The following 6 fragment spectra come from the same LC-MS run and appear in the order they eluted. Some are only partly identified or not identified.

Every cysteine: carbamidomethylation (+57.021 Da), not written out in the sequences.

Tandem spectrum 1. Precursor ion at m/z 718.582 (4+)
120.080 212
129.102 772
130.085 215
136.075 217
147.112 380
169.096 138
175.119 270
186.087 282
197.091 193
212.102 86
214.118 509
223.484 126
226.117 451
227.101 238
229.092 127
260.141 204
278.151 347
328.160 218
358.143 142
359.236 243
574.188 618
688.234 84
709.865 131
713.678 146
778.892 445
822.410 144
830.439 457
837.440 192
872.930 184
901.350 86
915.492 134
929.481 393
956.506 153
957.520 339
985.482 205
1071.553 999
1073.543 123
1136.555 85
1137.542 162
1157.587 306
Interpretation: VNNPGGCSDPQTSPEMKPHSYLDAIR selected as M+1
Probability: 90%
Protein: E3 ubiquitin-protein ligase makorin-2 (Mkrn2, Q9ERV1)
Marked peaks: 136.08 (imm. Y); 175.12 (y_1); 197.09 (b_2-17); 212.10 (internal PGG); 214.12 (b_2); 328.16 (b_3); 358.14 (internal PEM); 359.24 (y_3); 574.19 (internal PGGCSD); 778.89 (y_13(2+)); 822.41 (y_14(2+)); 837.44 (y_7); 872.93 (y_15(2+)); 901.35 (b_9); 985.48 (y_17(2+)); 1071.55 (y_9)

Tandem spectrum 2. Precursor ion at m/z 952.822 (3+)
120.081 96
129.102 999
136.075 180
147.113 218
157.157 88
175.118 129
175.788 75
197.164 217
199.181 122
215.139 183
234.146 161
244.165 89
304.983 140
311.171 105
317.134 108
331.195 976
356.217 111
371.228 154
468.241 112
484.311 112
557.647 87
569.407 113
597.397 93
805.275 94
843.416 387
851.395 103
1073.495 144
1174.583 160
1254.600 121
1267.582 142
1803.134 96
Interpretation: KIEIIEYTPTVTSLGHTEPGGEATPSK selected as M+1
Probability: 90%
Protein: Protein phosphatase Slingshot homolog 2 (Ssh2, Q5SW75)
Marked peaks: 129.10 (y_1-18); 136.08 (imm. Y); 147.11 (y_1); 234.15 (y_2); 331.20 (y_3); 356.22 (internal IEI); 371.23 (b_3); 484.31 (b_4); 597.40 (b_5); 843.42 (y_9); 1073.50 (y_11); 1267.58 (y_13)

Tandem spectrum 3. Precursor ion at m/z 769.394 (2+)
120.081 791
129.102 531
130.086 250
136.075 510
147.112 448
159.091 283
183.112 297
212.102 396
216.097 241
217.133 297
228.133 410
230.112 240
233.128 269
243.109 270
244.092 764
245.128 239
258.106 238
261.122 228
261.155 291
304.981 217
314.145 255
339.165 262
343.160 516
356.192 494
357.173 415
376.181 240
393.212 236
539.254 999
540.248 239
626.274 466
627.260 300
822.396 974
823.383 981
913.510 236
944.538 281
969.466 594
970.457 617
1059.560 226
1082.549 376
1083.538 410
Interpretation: LN[Deamidated]QVIFPVSYNDK
Probability: 50%
Alternative assignments: LNQ[Deamidated]VIFPVSYNDK (40%)
Protein: N-alpha-acetyltransferase 50 (Naa50, Q6PGB6)
Marked peaks (first sequence): 120.08 (imm. F); 129.10 (y_1-18); 130.09 (y_1-17); 136.08 (imm. Y); 147.11 (y_1); 339.17 (b_3-18); 343.16 (internal N[Deamidated]QV); 357.17 (b_3); 376.18 (y_3); 626.27 (y_5); 822.40 (y_7); 969.47 (y_8); 1082.55 (y_9)

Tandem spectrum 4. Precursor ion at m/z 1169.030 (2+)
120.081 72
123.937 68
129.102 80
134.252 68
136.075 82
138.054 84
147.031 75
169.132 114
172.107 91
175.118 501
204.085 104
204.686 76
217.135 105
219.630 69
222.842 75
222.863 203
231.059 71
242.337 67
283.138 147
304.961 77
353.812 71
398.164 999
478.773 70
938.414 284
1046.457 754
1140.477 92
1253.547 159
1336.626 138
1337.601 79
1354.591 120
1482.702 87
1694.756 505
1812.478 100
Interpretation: LMPGQDPDKTISDMFQNQDR selected as M+1
Probability: 90%
Protein: Peptidyl-prolyl cis-trans isomerase FKBP10 (Fkbp10, Q61576)
Marked peaks: 120.08 (imm. F); 175.12 (y_1); 217.14 (a_2); 283.14 (internal PGQ); 398.16 (internal PGQD); 938.41 (y_7); 1046.46 (y_18(2+)); 1140.48 (y_9); 1253.55 (y_10); 1337.60 (y_11-17); 1354.59 (y_11); 1482.70 (y_12); 1694.76 (y_14)

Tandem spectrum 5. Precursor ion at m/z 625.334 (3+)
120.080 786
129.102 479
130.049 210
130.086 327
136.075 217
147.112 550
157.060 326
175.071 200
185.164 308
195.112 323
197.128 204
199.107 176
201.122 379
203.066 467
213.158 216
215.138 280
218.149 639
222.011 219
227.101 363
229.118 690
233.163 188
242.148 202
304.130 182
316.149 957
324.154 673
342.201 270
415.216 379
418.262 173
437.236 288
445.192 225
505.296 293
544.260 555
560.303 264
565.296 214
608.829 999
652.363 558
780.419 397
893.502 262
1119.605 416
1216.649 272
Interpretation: SDIVEIPPELQFSSIAK selected as M+1
Probability: 99%
Protein: Serine/threonine-protein kinase 31 (Stk31, Q99MW1)
Marked peaks: 120.08 (imm. F); 129.10 (y_1-18); 130.09 (y_1-17); 147.11 (y_1); 175.07 (a_2); 185.16 (internal IV-28); 195.11 (internal PP); 199.11 (internal PE-28); 201.12 (y_2-17); 203.07 (b_2); 213.16 (internal IV); 218.15 (y_2); 227.10 (internal PE); 229.12 (internal DI); 242.15 (internal LQ); 316.15 (b_3); 324.15 (internal PPE); 342.20 (internal IVE); 415.22 (b_4); 418.26 (y_4); 437.24 (internal EIPP); 505.30 (y_5); 544.26 (b_5); 560.30 (y_10(2+)); 565.30 (internal PPELQ); 608.83 (y_11(2+)); 652.36 (y_6); 780.42 (y_7); 893.50 (y_8); 1119.61 (y_10); 1216.65 (y_11)

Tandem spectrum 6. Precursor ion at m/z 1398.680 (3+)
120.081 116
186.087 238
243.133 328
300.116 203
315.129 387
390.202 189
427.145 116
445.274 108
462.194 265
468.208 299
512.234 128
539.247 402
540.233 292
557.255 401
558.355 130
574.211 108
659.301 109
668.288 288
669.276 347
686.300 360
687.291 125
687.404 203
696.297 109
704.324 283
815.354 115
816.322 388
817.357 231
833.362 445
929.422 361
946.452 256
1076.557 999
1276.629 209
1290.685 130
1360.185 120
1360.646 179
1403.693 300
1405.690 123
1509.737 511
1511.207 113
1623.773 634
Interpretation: ELENAEFIPMPDSPAPLSAAFSQSEKDTLPYEELQGLK selected as M+2
Probability: 90%
Protein: Serine/threonine-protein kinase Nek9 (Nek9, Q8K1R7)
Marked peaks: 120.08 (imm. F); 186.09 (internal NA); 243.13 (b_2); 300.12 (internal PDS); 315.13 (internal ENA); 390.20 (internal EFI); 445.27 (y_4); 462.19 (internal NAEF); 468.21 (b_4-18); 539.25 (b_5-18); 540.23 (b_5-17); 557.26 (b_5); 558.36 (y_5); 668.29 (b_6-18); 669.28 (b_6-17); 686.30 (b_6); 687.40 (y_6); 815.35 (b_7-18); 816.32 (b_7-17); 833.36 (b_7); 929.42 (b_8-17); 946.45 (b_8); 1076.56 (y_9); 1290.69 (y_11); 1360.19 (y_25(2+)); 1403.69 (y_26(2+)); 1405.69 (y_12); 1509.74 (y_28(2+)); 1623.77 (y_30(2+))

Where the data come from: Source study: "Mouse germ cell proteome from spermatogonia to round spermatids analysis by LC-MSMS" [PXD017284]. The analysed material came from Mus musculus. Lysis in urea/thiourea/SDS buffer, DTT reduction, IAM alkylation, trypsin digestion; high-pH reversed-phase fractionation into five fractions; Ultimate 3000 nanoLC with Q Exactive HF data-dependent MS/MS. The sample: material: male germ cells; fraction: fraction 2. Peptides were produced with trypsin as the protease. The fragmentation method was HCD, and the measurements were made on Q Exactive HF.